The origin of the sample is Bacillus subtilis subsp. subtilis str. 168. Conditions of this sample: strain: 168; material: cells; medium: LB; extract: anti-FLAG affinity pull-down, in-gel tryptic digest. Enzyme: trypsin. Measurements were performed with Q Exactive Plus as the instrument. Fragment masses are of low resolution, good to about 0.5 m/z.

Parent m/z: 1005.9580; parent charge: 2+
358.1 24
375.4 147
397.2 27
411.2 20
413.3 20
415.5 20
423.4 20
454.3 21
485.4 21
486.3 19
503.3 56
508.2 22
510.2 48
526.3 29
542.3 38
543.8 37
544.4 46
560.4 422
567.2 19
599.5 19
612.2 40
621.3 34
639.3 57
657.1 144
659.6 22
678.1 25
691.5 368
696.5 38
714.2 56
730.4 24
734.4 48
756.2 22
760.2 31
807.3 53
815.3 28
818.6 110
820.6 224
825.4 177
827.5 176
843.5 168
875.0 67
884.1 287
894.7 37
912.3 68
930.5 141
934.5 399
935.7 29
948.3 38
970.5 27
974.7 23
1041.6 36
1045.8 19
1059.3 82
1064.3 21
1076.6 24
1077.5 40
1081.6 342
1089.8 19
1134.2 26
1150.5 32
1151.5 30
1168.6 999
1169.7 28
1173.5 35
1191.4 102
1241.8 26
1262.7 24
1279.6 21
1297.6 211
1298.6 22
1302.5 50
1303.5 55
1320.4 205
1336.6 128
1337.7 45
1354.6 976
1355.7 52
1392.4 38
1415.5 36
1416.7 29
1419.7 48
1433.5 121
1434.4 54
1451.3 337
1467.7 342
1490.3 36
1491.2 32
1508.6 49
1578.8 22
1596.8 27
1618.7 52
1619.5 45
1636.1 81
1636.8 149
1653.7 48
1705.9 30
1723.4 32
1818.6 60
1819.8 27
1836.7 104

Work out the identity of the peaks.
y3 = 375.4, y4 = 503.3, y5 = 560.4, y6 = 691.5, y7 = 820.6, y8 = 934.5, y9 = 1081.6, y10 = 1168.6, y11 = 1297.6, y12 = 1354.6, y13 = 1467.7, y13^2 = 734.4, y14 = 1596.8, y15 = 1653.7, y15^2 = 827.5, y16^2 = 884.1, b5 = 544.4, b6 = 657.1, b8 = 843.5, b9 = 930.5, b10 = 1077.5, b11 = 1191.4, b12 = 1320.4, b14 = 1508.6, b15 = 1636.8, b17 = 1836.7, y4-H2O = 485.4, y5-H2O = 542.3, y11-H2O = 1279.6, y12-H2O = 1336.6, y14-H2O = 1578.8, y15-H2O^2 = 818.6, b4-H2O = 397.2, b5-H2O = 526.3, b6-H2O = 639.3, b7-H2O = 696.5, b8-H2O = 825.4, b9-H2O = 912.3, b10-H2O = 1059.3, b11-H2O = 1173.5, b12-H2O = 1302.5, b12-NH3 = 1303.5, b13-H2O = 1433.5, b15-H2O = 1618.7, b16-H2O = 1705.9, a8 = 815.3, y8 M+1 = 935.7, y10 M+1 = 1169.7, y11 M+1 = 1298.6, y12 M+1 = 1355.7, b13-H2O M+1 = 1434.4, b15-H2O M+1 = 1619.5

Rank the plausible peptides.
DELGELGESFNEMGQSLR
Match probability: 99%
Also possible: -

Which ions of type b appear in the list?
b5, b6, b8, b9, b10, b11, b12, b14, b15 and b17.

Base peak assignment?
Ion y10 is the peak at m/z 1168.6: the last 10 residues (SFNEMGQSLR), charge 1+.